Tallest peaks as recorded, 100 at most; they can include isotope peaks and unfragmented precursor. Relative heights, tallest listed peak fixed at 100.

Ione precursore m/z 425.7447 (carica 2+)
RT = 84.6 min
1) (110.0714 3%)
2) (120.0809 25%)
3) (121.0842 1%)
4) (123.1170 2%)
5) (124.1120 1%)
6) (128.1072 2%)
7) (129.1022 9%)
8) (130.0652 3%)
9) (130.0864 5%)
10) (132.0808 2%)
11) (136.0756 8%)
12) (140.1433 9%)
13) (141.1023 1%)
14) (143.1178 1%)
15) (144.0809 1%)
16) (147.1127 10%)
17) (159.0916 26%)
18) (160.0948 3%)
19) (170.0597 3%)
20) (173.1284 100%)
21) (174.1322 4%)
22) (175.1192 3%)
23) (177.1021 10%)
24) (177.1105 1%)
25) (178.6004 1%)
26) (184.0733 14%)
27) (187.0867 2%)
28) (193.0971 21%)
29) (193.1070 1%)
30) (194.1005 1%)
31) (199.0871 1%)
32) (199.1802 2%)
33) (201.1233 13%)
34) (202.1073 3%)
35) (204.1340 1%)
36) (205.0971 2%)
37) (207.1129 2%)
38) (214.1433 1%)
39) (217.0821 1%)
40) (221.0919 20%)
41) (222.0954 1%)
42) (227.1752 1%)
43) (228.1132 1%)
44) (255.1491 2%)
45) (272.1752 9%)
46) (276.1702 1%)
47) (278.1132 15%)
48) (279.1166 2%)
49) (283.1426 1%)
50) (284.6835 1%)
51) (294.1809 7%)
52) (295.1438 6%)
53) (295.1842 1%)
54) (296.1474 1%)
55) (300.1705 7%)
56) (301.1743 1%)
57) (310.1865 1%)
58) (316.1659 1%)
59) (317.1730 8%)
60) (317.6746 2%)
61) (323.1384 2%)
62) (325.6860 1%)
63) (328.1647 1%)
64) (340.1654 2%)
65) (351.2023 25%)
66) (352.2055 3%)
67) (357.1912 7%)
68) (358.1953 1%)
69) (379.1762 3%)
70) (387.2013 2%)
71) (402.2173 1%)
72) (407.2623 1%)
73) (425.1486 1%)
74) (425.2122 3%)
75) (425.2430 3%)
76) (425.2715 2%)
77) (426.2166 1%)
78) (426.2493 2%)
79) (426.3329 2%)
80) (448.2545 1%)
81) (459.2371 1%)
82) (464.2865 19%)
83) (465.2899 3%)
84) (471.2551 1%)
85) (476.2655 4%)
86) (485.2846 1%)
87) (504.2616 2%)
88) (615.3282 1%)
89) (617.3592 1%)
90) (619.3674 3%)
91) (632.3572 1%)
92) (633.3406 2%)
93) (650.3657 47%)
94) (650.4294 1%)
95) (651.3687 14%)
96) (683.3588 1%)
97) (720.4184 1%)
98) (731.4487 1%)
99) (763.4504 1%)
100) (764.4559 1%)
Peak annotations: y1+ 147.1127 | y2+ 294.1809 | y3+ 351.2023 | y4+ 464.2865 | y5+ 650.3657 | y5++ 325.6860 | y6+ 763.4504 | b2+ 201.1233 | b3+ 387.2013 | y1-H2O+ 129.1022 | y1-NH3+ 130.0864 | y2-H2O+ 276.1702 | y5-NH3+ 633.3406 | y5-NH3++ 317.1730 | a2+ 173.1284 | GF-CO internal 177.1021 | GF internal 205.0971 | LW-CO internal 272.1752 | LW internal 300.1705 | WLG internal 357.1912 | WLGF internal 504.2616 | Imm-F 120.0809 | Imm-W 159.0916 | Imm-F 13C 121.0842 | Imm-W 13C 160.0948 | a2+ 13C 174.1322 | y2+ 13C 295.1842 | LW internal 13C 301.1743 | y5-NH3++ 13C 317.6746 | y3+ 13C 352.2055 | WLG internal 13C 358.1953 | y4+ 13C 465.2899 | y5+ 13C 651.3687 | y6+ 13C 764.4559
Best match: SLWLGFK (0.99)
Formula: C43H63N9O9
Intensity explained: 67%
Bond coverage: 6 of 6
Organism: Phaffia rhodozyma
Precursor neutral mass: 849.475 Da
Order not fixed by the main ion series: none

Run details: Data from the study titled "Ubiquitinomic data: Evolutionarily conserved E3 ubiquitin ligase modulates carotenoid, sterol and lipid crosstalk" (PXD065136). Taxon: Phaffia rhodozyma. Recorded for this sample: strain: CBS 6938; genotype: wild type; material: cells; time: 12 h culture; extract: K-ε-GG ubiquitin remnant peptide enrichment. Proteins were cut into peptides with trypsin. Setup: Q Exactive HF-X, HCD.